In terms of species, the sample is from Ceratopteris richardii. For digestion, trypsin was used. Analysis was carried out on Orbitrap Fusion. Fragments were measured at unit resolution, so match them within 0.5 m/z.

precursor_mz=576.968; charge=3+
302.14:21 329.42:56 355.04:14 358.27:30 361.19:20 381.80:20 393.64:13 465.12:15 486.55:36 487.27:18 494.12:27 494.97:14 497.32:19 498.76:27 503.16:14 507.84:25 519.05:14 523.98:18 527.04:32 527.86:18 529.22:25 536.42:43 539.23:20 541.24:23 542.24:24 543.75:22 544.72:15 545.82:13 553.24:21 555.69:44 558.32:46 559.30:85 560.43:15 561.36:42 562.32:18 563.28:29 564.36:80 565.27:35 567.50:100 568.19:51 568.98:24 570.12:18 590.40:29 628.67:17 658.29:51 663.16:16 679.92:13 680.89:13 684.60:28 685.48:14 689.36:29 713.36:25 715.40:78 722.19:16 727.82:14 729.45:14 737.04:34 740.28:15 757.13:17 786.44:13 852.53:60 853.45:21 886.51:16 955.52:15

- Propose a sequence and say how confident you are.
  * KTGELEVWAGPLSGER	confident

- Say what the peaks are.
  358.27: y7++
361.19: y3
393.64: y8++
486.55: y9++
507.84: b9++
529.22: b5
536.42: y10++ or b10++
561.36: y5
562.32: y5 isotope
658.29: y6 or b6
715.40: y7
786.44: y8

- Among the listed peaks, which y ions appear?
  y3, y5, y7, y8 and y9.